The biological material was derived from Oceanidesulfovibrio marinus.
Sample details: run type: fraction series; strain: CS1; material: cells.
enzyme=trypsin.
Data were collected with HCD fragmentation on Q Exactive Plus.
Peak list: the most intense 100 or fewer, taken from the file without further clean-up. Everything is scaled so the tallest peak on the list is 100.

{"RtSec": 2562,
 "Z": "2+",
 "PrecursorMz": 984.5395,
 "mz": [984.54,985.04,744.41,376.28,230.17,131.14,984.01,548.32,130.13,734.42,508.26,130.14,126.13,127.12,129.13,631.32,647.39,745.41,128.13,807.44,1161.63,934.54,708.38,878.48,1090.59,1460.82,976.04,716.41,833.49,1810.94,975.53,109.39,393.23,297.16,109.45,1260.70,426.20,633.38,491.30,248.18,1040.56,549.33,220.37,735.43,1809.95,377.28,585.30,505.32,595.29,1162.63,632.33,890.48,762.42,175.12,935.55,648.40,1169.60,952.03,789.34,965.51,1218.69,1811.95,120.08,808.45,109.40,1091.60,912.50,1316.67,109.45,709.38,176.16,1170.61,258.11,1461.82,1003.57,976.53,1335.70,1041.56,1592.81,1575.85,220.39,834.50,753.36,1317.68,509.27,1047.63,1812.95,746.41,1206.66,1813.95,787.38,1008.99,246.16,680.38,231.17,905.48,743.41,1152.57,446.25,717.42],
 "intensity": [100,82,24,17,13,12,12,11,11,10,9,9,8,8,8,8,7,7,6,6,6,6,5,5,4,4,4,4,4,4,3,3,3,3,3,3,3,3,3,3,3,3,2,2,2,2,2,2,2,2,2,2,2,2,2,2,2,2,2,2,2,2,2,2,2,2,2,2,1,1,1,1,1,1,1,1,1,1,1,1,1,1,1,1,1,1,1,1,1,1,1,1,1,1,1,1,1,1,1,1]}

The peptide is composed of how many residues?
Its length is 13 residues.

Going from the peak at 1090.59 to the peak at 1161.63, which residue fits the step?
The residue matching the gap of 71.04 is alanine (A), residue mass 71.04.

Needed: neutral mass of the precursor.
1967.064 Da, calculated as (m/z − 1.00728) × 2.

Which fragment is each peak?
376.28 (y1); 505.32 (y2); 633.38 (y3); 762.42 (y4); 890.48 (y5); 1003.57 (y6); 1090.59 (y7); 1161.63 (y8); 1260.70 (y9); 1460.82 (y11); 1575.85 (y12); 393.23 (b1); 508.26 (b2); 595.29 (b3); 708.38 (b4); 807.44 (b5); 878.48 (b6); 965.51 (b7); 1206.66 (b9); 1335.70 (b10); 1592.81 (b12); 744.41 (y4-18); 680.38 (a4); 975.53 (precursor-18^2); 984.54 (precursor^2); 258.11 (internal QE); 230.17 (cleaved tag); 126.13 (reporter); 127.12 (reporter); 128.13 (reporter); 129.13 (reporter); 130.13 (reporter); 130.14 (reporter); 131.14 (reporter); 231.17 (cleaved tag iso1); 377.28 (y1 iso1); 509.27 (b2 iso1); 709.38 (b4 iso1); 745.41 (y4-18 iso1); 746.41 (y4-18 iso2); 808.45 (b5 iso1); 976.04 (precursor-18^2 iso1); 976.53 (precursor-18^2 iso2); 985.04 (precursor^2 iso1); 1091.60 (y7 iso1); 1162.63 (y8 iso1); 1461.82 (y11 iso1)

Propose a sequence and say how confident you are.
{"(tmt)-YDSLVASLQEQEK(tmt)": "99%"}

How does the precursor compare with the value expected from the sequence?
Using the theoretical m/z of 984.5381, one obtains an error of +1.4 ppm.

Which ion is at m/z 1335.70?
The signal at m/z 1335.70 is annotated b10: the first 10 residues (YDSLVASLQE), charge 1+.

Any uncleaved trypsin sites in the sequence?
There are none.

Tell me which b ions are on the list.
b1, b2, b3, b4, b5, b6, b7, b9, b10 and b12.